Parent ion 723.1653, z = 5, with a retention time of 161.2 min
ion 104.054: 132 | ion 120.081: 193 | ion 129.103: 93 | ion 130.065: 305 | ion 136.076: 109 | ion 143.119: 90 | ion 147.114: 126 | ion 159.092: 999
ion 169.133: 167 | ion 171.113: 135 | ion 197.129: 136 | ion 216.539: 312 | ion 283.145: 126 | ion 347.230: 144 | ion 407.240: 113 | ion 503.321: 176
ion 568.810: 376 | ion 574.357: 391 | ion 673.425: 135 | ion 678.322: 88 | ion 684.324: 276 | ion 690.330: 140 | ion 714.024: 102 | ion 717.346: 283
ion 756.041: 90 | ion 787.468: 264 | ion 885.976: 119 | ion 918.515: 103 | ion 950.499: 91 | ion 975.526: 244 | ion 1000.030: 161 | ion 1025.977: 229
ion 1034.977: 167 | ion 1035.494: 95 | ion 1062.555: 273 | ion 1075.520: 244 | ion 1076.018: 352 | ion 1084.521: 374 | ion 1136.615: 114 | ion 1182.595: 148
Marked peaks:
147.114 y1 +K
347.230 y3 +SL
503.321 y5 +GV
574.357 y6 +A
673.425 y7 +V
787.468 y8 +N
918.515 y9 +M
975.526 y10 +G
1062.555 y11 +S
171.113 b2 +LG
407.240 b4 +VH
1034.977 b20++
690.330 b20+++
1084.521 b21++ +V
1182.595 b23++ +PV
129.103 y1-H2O
1025.977 b20-H2O++
1075.520 b21-H2O++
143.119 a2
169.133 internal VP-CO
197.129 internal VP
104.054 immonium M
159.092 immonium W
1076.018 b21-H2O++ M+1
Match: LGVHPLSCHGWVLGEHGDSSVPVWSGMNVAGVSLK (very likely)
Modifications: none
Monoisotopic mass: 3610.7813 Da
Intensity explained: 65%
Source protein: L-lactate dehydrogenase A chain (LDHA, P00338)
Species: Homo sapiens
Stretches of unproven order: L1-G2, V3-H4, P5-S20, P22-V23, G31-V32, S33-L34

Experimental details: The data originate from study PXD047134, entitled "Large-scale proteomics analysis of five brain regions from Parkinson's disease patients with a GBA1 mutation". Source organism: Homo sapiens. Sample conditions: material: brain tissue; clinical group: idiopathic Parkinson's disease. Proteolytic enzyme: trypsin. Acquisition details: instrument Q Exactive HF, fragmentation HCD.